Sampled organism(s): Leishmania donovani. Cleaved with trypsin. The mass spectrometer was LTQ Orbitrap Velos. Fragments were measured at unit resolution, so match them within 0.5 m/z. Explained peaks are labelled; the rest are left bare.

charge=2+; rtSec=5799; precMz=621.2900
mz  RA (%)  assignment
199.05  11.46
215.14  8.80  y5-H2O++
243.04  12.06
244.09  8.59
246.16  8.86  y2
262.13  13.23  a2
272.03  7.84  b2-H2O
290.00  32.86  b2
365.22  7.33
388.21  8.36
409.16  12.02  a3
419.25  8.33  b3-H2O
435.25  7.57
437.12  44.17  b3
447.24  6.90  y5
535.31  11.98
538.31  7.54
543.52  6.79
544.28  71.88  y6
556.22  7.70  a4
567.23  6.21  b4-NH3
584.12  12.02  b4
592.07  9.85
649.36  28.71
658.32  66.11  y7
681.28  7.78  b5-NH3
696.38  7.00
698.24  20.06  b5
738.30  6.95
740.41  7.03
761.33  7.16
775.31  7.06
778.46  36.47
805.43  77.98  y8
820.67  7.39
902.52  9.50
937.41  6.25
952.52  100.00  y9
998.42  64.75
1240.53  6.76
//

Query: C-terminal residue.
K, lysine.

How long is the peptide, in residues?
11 residues.

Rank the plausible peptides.
C(cam)EFFNPGGSVK
How sure: secure

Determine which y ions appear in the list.
y2, y5, y6, y7, y8 and y9.

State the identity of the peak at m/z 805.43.
Peak m/z 805.43 -> y8: the last 8 residues (FNPGGSVK), charge 1+.